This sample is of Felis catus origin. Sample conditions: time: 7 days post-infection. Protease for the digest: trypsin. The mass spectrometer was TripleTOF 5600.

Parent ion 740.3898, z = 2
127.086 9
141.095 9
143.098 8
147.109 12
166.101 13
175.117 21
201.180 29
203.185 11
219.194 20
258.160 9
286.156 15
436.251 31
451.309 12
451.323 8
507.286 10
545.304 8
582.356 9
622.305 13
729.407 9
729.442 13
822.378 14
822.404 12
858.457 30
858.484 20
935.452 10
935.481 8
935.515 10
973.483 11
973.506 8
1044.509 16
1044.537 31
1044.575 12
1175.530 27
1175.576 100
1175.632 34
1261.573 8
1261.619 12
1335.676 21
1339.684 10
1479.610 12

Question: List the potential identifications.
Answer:
1. [+304.2054]-MADEAILQER [almost certain]

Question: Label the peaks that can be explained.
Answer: 175.117 [y1], 545.304 [y4], 858.457 [y7], 973.506 [y8], 1044.537 [y9], 436.251 [b1], 507.286 [b2], 622.305 [b3], 822.404 [b5], 935.481 [b6], 286.156 [y2-H2O]

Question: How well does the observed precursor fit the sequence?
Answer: Calculated m/z: 740.3926; error: -3.7 ppm.

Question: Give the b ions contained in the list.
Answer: b1, b2, b3, b5 and b6.

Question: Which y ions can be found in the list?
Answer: y1, y4, y7, y8 and y9.